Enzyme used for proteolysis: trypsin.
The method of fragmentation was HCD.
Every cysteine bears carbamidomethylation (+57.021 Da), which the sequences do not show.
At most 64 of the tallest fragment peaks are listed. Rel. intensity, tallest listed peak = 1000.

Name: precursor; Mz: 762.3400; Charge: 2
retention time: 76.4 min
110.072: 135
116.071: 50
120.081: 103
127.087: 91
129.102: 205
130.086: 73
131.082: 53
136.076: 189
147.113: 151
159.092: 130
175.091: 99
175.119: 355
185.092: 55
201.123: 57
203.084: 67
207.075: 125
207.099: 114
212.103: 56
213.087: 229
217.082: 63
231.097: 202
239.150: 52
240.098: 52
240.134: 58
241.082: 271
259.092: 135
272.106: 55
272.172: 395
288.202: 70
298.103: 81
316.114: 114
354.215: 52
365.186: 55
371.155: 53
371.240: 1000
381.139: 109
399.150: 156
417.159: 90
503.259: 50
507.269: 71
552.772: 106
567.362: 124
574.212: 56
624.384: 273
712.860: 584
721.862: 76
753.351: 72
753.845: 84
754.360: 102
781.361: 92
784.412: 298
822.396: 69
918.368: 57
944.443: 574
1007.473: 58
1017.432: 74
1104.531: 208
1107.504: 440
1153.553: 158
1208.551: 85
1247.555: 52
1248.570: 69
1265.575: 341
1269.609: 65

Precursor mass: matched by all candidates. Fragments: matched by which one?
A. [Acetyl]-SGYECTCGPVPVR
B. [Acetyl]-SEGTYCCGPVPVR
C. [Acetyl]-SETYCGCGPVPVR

Pick B, [Acetyl]-SEGTYCCGPVPVR.

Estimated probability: 99%
Identified fragments: 175.119 [y1], 371.240 [y3], 567.362 [y5], 624.384 [y6], 784.412 [y7], 944.443 [y8], 1107.504 [y9], 1208.551 [y10], 1265.575 [y11], 259.092 [b2], 316.114 [b3], 417.159 [b4], 354.215 [y3-NH3], 1247.555 [y11-H2O], 241.082 [b2-H2O], 298.103 [b3-H2O], 399.150 [b4-H2O], 231.097 [a2], 136.076 [imm Y]